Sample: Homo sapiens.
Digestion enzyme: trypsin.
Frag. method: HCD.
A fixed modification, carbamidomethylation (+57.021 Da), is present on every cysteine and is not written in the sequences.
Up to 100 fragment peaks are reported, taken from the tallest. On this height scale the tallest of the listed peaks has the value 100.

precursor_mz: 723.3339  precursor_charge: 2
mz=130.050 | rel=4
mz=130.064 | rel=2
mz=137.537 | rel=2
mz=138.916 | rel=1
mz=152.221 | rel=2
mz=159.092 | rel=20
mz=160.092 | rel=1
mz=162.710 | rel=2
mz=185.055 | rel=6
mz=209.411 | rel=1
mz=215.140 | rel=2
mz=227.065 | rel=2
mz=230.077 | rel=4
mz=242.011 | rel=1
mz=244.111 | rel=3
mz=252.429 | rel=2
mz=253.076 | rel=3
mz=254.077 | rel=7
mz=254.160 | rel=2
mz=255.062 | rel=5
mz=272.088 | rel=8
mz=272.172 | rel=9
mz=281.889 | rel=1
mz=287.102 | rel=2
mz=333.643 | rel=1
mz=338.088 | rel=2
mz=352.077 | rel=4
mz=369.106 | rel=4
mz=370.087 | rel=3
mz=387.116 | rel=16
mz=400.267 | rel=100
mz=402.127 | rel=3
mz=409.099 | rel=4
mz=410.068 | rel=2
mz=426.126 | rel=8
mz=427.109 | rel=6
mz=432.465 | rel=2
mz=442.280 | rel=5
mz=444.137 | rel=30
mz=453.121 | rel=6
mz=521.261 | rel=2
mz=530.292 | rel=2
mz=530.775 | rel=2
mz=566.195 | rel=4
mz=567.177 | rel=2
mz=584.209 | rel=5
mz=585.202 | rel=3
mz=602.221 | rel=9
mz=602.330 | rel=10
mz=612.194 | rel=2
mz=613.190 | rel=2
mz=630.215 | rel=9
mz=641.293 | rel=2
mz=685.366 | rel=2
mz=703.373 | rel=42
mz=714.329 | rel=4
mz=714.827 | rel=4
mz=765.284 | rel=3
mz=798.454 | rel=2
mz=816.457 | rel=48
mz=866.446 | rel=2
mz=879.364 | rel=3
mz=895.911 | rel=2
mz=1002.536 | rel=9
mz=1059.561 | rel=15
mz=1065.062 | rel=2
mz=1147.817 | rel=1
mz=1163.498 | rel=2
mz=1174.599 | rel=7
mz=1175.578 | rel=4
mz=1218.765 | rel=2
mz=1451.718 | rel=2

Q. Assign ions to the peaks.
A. {"130.050": "a1", "159.092": "imm(W)", "215.140": "internal LT", "230.077": "internal ND", "254.077": "b2-H2O", "254.160": "internal PR", "255.062": "b2-NH3", "272.088": "b2", "287.102": "internal NDG", "369.106": "b3-H2O", "370.087": "b3-NH3", "387.116": "b3", "400.267": "y3", "426.126": "b4-H2O", "427.109": "b4-NH3", "444.137": "b4", "530.292": "y9 2+", "602.221": "a5", "602.330": "y5", "613.190": "b5-NH3", "630.215": "b5", "685.366": "y6-H2O", "703.373": "y6", "714.329": "parent-H2O 2+", "714.827": "parent-NH3 2+", "798.454": "y7-H2O", "816.457": "y7", "1002.536": "y8", "1059.561": "y9", "1174.599": "y10"}

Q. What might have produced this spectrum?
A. [Acetyl]-DNDGWLTSDPRK
Certainty: high, 99%

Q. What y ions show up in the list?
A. y3, y5, y6, y7, y8, y9 and y10.